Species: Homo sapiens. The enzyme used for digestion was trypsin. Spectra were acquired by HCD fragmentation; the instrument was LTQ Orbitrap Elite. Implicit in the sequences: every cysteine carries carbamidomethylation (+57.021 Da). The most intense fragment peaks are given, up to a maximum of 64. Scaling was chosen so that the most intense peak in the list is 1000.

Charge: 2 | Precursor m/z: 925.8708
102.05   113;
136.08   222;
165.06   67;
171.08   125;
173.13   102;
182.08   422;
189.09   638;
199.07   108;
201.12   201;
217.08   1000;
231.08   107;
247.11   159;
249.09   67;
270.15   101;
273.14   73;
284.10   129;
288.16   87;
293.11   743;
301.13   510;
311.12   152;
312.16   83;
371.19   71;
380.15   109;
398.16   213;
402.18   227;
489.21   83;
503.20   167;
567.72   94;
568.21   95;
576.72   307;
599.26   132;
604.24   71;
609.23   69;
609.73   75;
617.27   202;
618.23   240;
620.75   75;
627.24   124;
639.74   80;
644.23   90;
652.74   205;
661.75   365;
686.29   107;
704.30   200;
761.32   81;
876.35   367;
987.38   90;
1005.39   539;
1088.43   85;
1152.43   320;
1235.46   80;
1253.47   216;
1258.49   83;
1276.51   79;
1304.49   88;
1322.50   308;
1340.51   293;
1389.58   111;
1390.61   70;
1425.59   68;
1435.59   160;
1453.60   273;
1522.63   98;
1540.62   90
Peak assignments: 182.08 is y1 +Y, 311.12 is y2 +E, 398.16 is y3 +S, 301.13 is b2 +YH, 402.18 is b3 +T, 489.21 is b4 +S, 617.27 is b5 +Q, 704.30 is b6 +S, 761.32 is b7 +G, 876.35 is b8 +D, 1005.39 is b9 +E, 503.20 is b9++, 1152.43 is b10 +M(+15.99), 576.72 is b10++, 1253.47 is b11 +T, 627.24 is b11++, 1340.51 is b12 +S, 1453.60 is b13 +L, 1540.62 is b14 +S, 293.11 is y2-H2O, 380.15 is y3-H2O, 599.26 is b5-H2O, 686.29 is b6-H2O, 987.38 is b9-H2O, 1088.43 is b10-CH4SO, 567.72 is b10-H2O++, 1235.46 is b11-H2O, 618.23 is b11-H2O++, 1276.51 is b12-CH4SO, 1322.50 is b12-H2O, 661.75 is b12-H2O++, 1435.59 is b13-H2O, 273.14 is a2, 1425.59 is a13, 171.08 is TS-H2O internal, 173.13 is SL-CO internal, 189.09 is TS internal, 199.07 is SE-H2O internal, 201.12 is SL internal, 217.08 is SE internal, 231.08 is M(+15.99)T-H2O internal, 249.09 is M(+15.99)T internal, 270.15 is SLS-H2O internal, 288.16 is SLS internal, 102.05 is immonium E, 136.08 is immonium Y, 568.21 is b10-H2O++ isotope
Putative peptide: YHTSQSGDEM(+15.99)TSLSEY
Confidence: very strong
Chemical formula: C76H111N19O33S | Calculated monoisotopic mass: 1849.7312 Da | Precursor error: -2.3 ppm | Organism: Homo sapiens | Neutral mass: 1849.727 Da | Termini: one end was not made by the enzyme